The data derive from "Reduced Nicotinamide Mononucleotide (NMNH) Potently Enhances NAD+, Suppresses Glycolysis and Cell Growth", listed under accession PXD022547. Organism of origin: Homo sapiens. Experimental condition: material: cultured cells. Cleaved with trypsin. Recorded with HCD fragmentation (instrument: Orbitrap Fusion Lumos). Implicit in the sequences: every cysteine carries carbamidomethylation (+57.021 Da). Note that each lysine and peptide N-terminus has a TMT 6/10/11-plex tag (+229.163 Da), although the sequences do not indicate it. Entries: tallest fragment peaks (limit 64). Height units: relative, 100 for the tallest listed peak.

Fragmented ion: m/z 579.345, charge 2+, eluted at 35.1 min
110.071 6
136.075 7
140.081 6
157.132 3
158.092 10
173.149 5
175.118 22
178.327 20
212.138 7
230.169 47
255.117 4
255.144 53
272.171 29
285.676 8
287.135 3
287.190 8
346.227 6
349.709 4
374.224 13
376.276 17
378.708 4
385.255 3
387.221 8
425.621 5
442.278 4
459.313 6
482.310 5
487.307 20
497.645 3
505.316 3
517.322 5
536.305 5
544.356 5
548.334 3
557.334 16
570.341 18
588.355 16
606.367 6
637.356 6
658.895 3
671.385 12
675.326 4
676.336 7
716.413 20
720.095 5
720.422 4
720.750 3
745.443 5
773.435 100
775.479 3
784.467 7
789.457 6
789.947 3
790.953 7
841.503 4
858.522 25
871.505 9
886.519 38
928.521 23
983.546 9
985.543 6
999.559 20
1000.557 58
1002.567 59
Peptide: GSITQGIPR (confidence 0.99)
PTMs: only the fixed ones | Elemental formula: C47[13C]4H89N14[15N]O15 | Calculated monoisotopic mass: 1156.6767 Da | Share of listed intensity explained: 55% | Cleavages seen: 8 of 8 | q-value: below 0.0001 | Protein: Nuclear receptor corepressor 2 (NCOR2, Q9Y618) | Taxon: Homo sapiens | Precursor neutral mass: 1156.675 Da | Residues whose order the peaks leave open: none
Fragment matches:
y1-NH3	158.092
y1	175.118
intact tag	230.169
y2-NH3	255.144
y2	272.171
TQG internal	287.135
b1	287.190
a2	346.227
b2	374.224
y3	385.255
y4	442.278
a3	459.313
b3	487.307
y5	570.341
b4	588.355
y6	671.385
b5	716.413
a6	745.443
b6	773.435
y7	784.467
a7	858.522
y8	871.505
b7	886.519